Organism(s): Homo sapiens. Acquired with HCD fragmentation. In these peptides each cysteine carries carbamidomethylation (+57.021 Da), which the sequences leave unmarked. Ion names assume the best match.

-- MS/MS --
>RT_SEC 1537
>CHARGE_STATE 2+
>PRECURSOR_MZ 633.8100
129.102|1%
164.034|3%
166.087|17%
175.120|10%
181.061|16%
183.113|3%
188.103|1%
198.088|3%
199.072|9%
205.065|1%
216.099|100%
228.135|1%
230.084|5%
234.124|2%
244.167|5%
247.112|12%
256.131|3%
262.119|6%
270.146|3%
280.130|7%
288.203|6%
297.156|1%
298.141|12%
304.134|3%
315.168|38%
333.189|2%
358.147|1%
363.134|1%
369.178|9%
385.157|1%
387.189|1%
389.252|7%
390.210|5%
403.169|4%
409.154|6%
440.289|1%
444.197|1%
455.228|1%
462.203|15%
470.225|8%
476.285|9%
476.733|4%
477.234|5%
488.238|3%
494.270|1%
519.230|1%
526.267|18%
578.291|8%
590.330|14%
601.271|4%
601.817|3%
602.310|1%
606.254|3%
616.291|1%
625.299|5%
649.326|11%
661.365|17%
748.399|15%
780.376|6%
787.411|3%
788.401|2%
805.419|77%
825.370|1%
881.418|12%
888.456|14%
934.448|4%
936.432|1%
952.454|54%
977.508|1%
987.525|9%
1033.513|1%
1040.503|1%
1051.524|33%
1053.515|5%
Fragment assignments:
| m/z | ion |
|---|---|
| 175.12 | y1+ |
| 188.10 | a2+ |
| 198.09 | b2-H2O+ |
| 199.07 | b2-NH3+ |
| 205.07 | int. M[Oxidation]G |
| 216.10 | b2+ |
| 228.14 | int. QV |
| 247.11 | int. VM[Oxidation] |
| 288.20 | y2+ |
| 297.16 | b3-H2O+ |
| 298.14 | b3-NH3+ |
| 304.13 | int. VM[Oxidation]G |
| 315.17 | b3+ |
| 363.13 | int. M[Oxidation]GSA |
| 389.25 | y3+ |
| 444.20 | b4-H2O+ |
| 455.23 | b5-CH4SO+ |
| 462.20 | b4+ |
| 476.29 | y4+ |
| 476.73 | y9++ |
| 494.27 | y10-CH4SO++ |
| 519.23 | b5+ |
| 526.27 | y10++ |
| 590.33 | y5+ |
| 606.25 | b6+ |
| 625.30 | precursor-NH3++ |
| 661.37 | y6+ |
| 748.40 | y7+ |
| 787.41 | y8-H2O+ |
| 805.42 | y8+ |
| 888.46 | y9-CH4SO+ |
| 934.45 | y9-H2O+ |
| 952.45 | y9+ |
| 987.53 | y10-CH4SO+ |
| 1033.51 | y10-H2O+ |
| 1051.52 | y10+ |
Peptide: SQVM[Oxidation]GSANSTLR (confidence 99%)
Modified residues: oxidation on M4 | Elemental formula: C49H87N17O20S | Precursor error: +1.6 ppm | Intensity explained: 74% | Cleavages seen: 10 of 11 | Source protein: G-protein coupled receptor family C group 5 member C (GPRC5C, Q9NQ84) | Stretches of unproven order: S1-Q2